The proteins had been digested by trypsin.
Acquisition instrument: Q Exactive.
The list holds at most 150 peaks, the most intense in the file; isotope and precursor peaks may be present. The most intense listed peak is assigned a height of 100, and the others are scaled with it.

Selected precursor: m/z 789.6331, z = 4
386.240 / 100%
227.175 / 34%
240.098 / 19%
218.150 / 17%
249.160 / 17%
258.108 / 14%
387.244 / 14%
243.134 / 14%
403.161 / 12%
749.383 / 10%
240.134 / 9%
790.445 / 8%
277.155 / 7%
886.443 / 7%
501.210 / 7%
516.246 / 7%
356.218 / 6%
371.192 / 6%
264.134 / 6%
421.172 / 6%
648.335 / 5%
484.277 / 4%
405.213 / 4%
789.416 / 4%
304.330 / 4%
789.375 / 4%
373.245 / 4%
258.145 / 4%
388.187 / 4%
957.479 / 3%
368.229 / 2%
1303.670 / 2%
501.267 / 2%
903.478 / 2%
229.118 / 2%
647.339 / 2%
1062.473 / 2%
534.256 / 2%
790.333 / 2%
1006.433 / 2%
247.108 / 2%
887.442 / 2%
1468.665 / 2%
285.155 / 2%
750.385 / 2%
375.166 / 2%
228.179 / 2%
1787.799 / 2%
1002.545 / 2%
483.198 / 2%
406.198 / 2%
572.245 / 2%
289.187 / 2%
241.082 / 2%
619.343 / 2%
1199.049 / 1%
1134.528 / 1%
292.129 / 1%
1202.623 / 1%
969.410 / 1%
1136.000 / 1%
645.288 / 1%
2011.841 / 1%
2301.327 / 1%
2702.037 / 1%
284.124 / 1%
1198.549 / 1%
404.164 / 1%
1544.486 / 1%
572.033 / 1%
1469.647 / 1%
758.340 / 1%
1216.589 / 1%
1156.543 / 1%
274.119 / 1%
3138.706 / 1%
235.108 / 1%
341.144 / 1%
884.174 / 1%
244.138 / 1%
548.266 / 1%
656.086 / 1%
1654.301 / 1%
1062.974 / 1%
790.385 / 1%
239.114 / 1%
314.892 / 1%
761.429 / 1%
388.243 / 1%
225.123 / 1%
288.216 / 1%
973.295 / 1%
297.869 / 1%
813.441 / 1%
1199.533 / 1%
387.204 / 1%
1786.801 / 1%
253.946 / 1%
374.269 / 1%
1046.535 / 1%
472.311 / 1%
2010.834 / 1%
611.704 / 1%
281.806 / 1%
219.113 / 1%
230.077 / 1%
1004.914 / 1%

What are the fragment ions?
y2 +AK: 218.150
y3 +A: 289.187
y4 +P: 386.240
y5 +D: 501.267
y6 +F: 648.335
y7 +T: 749.383
y8 +H: 886.443
y9 +A: 957.479
y21^2+: 1198.549
b2 +LL: 227.175
b3 +E: 356.218
b4 +Q: 484.277
b5 +Y: 647.339
y4-H2O: 368.229
a5: 619.343
internal FA: 219.113
internal LE-H2O: 225.123
internal DI: 229.118
internal ND: 230.077
internal SF: 235.108
internal HT: 239.114
internal EQ-H2O: 240.098
internal PAA: 240.134
internal LE: 243.134
internal YL-CO: 249.160
internal EQ: 258.108
internal QY-CO: 264.134
internal YL: 277.155
internal DPA: 284.124
internal QY: 292.129
internal LEQ: 371.192
internal YLE-H2O: 388.187
internal EQY-H2O: 403.161
internal QYL: 405.213
internal YLE: 406.198
internal EQY: 421.172
internal HTFD: 501.210
internal LEQY: 534.256
b2 13C: 228.179
internal LE 13C: 244.138
y4 13C: 387.244
internal EQY-H2O 13C: 404.164
y7 13C: 750.385
y8 13C: 887.442
y21^2+ 13C: 1199.049

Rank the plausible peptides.
LLEQYLEANNDIRNDYSFAHTFDPAAK, 0.99

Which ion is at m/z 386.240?
Identity of m/z 386.240: y4 - the last 4 residues (PAAK), charge 1+.

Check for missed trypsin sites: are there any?
The count is 1, after R13.